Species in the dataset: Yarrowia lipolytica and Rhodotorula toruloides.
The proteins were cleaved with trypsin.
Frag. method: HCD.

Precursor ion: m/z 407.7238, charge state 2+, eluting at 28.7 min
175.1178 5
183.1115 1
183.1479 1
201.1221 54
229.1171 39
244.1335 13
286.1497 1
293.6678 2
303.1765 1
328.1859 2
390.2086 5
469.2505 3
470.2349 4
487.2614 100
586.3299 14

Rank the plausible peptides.
DLVPSQR
Confidence: 0.99
Other contenders: nothing close

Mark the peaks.
175.12 = y1 | 201.12 = a2 | 229.12 = b2 | 244.13 = y4 2+ | 286.15 = y2-NH3 | 293.67 = y5 2+ | 303.18 = y2 | 328.19 = b3 | 390.21 = y3 | 469.25 = y4-H2O | 470.23 = y4-NH3 | 487.26 = y4 | 586.33 = y5